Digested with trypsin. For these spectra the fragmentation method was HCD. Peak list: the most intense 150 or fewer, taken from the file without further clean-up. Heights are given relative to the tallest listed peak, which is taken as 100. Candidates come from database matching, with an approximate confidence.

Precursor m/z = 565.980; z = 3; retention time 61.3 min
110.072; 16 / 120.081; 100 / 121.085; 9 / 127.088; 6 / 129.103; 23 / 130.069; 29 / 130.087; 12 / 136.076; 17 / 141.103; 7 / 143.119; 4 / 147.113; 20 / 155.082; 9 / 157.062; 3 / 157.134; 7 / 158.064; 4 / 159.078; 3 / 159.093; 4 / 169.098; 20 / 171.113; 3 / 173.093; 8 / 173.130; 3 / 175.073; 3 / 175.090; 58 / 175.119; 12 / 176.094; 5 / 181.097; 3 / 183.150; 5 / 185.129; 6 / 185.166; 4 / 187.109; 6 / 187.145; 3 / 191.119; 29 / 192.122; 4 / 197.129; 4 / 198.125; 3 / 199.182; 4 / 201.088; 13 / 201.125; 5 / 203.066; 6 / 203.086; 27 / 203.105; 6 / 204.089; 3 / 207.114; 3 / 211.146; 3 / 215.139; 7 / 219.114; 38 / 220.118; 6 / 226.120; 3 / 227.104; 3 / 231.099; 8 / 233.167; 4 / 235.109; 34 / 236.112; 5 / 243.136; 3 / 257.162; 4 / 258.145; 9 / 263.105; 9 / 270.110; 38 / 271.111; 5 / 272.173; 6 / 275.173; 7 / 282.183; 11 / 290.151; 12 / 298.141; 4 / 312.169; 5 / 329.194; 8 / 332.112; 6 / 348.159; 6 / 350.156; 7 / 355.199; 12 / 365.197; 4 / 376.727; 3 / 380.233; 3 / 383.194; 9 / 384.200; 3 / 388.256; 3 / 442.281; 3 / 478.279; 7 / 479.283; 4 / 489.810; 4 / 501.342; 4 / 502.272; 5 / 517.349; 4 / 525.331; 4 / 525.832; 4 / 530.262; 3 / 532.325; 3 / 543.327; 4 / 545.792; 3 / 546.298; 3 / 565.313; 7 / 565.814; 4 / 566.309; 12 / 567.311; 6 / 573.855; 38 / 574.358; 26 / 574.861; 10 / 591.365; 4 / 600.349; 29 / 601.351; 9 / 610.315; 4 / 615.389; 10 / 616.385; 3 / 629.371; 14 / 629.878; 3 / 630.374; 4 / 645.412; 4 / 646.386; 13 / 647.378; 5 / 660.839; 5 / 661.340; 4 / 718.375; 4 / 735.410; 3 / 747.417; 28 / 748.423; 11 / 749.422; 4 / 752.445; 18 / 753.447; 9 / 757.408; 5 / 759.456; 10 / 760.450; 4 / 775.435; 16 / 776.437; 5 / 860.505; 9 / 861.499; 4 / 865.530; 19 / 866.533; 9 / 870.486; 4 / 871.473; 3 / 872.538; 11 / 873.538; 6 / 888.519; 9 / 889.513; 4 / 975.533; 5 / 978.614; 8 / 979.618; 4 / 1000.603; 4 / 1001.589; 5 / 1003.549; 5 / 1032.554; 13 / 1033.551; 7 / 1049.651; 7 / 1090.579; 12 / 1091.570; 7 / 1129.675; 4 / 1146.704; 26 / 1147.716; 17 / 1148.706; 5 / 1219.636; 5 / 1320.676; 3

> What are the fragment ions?
147.113 (y(1) +K), 275.173 (y(2) +Q), 388.256 (y(3) +L), 501.342 (y(4) +L), 615.389 (y(5) +N), 752.445 (y(6) +H), 376.727 (y(6)^2+), 865.530 (y(7) +L), 978.614 (y(8) +I), 489.810 (y(8)^2+), 1049.651 (y(9) +A), 525.331 (y(9)^2+), 1146.704 (y(10) +P), 573.855 (y(10)^2+), 203.086 (b(2) +MA), 350.156 (b(3) +F), 129.103 (y(1)-18), 130.087 (y(1)-17), 257.162 (y(2)-18), 258.145 (y(2)-17), 1129.675 (y(10)-17), 629.371 (y(11)-18^2+), 175.090 (a(2)), 282.183 (internal PAI), 290.151 (internal AFA), 298.141 (internal AEP), 348.159 (internal FAE), 365.197 (internal LHN), 478.279 (internal ILHN), 532.325 (internal PAILH), 110.072 (imm H), 120.081 (imm F), 121.085 (imm F isotope), 176.094 (a(2) isotope), 204.089 (b(2) isotope), 479.283 (internal ILHN isotope), 525.832 (y(9)^2+ isotope), 574.358 (y(10)^2+ isotope), 574.861 (y(10)^2+ 2nd isotope), 629.878 (y(11)-18^2+ isotope), 630.374 (y(11)-18^2+ 2nd isotope), 753.447 (y(6) isotope), 866.533 (y(7) isotope), 979.618 (y(8) isotope), 1147.716 (y(10) isotope)

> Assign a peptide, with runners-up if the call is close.
MAFAEPAILHNLLQK
Chance of being right: 99%
Lower-ranked matches: none close

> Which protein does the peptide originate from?
Uroporphyrinogen decarboxylase (CFC21_061719, A0A9R1GVM5), residues 216 to 230; the same sequence is also encoded elsewhere (other genes: 1).

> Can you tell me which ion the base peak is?
m/z: 120.081 | Ion: imm F | Description: the immonium ion of phenylalanine

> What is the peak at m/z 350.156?
m/z 350.156 is due to b(3), that is, the first 3 residues (MAF), charge 1+.